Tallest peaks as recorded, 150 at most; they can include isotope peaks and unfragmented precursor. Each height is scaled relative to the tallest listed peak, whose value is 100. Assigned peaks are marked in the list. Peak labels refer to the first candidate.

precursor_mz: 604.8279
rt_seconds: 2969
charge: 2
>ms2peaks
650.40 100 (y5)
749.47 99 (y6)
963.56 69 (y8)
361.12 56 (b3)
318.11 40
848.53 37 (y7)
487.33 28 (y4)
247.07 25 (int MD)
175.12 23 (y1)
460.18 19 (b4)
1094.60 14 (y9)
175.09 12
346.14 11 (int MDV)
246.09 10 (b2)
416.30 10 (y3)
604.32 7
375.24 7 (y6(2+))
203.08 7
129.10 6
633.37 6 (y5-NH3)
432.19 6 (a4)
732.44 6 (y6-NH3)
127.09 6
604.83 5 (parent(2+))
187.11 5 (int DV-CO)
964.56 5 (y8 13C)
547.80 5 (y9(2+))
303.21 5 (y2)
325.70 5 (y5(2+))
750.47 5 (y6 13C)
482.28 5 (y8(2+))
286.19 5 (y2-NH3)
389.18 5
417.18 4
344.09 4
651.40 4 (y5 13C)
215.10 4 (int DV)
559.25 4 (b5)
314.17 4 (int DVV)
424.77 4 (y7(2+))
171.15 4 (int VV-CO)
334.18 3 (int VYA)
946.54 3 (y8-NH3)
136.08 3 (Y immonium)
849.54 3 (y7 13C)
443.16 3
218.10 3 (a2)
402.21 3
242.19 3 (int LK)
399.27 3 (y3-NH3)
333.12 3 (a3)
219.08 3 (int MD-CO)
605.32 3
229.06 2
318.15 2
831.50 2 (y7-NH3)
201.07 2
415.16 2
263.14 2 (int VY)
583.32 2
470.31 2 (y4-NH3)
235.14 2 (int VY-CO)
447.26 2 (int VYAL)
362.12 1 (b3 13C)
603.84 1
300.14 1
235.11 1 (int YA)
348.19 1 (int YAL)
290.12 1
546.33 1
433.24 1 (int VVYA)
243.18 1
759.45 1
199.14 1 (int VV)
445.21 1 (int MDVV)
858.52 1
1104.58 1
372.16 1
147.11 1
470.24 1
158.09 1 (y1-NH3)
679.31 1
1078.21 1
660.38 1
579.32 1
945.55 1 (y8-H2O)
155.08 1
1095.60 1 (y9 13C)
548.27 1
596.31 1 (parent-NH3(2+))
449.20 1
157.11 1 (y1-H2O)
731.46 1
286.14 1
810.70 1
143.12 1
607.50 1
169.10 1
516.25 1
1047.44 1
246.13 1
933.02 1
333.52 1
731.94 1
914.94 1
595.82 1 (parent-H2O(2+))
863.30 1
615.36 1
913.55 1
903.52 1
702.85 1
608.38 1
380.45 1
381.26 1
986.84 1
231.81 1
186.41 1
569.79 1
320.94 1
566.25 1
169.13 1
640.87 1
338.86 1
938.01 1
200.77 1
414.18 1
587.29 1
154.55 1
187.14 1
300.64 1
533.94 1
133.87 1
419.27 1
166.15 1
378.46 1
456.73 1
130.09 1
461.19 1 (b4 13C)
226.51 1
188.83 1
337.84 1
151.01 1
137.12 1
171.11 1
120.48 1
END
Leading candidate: [Carbamyl]-AMDVVYALKR
Assignment confidence: 0.99
Calculated monoisotopic mass: 1207.6383 Da
Organism: Homo sapiens
Order not shown by the fragments: none

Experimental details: Taxonomy: Homo sapiens. Sample conditions: clinical group: histologically normal; time: fetal; material: testis; extract: basic reversed-phase peptide fractionation; method: basic reversed-phase fractionation, LTQ Orbitrap Elite; fraction: 23. The technique used to fragment the peptides was HCD.